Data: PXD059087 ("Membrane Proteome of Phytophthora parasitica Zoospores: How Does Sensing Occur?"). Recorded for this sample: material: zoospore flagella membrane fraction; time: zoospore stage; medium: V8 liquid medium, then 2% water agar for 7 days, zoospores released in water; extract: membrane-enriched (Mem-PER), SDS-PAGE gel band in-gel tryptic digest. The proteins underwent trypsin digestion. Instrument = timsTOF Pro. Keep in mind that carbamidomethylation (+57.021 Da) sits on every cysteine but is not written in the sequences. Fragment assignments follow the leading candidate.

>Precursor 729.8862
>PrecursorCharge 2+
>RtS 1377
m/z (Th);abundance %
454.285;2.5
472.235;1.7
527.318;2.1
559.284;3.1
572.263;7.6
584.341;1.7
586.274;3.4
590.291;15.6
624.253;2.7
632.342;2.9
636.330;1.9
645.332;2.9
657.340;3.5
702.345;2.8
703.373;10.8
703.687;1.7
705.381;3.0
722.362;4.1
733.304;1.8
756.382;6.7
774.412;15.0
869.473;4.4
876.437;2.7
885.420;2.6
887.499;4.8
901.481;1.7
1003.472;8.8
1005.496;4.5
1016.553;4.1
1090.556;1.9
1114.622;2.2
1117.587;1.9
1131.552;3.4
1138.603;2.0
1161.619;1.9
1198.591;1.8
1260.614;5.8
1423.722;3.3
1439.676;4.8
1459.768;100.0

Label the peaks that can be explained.
y5 = 590.29; y6 +L = 703.37; y7 +A = 774.41; y8 +L = 887.50; y9 +E = 1016.55; y10 +D = 1131.55; y11 +E = 1260.61; b5 = 572.26; b7 +LA = 756.38; b8 +L = 869.47

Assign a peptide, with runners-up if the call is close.
VVEDELALSAEQR
Assignment confidence: very likely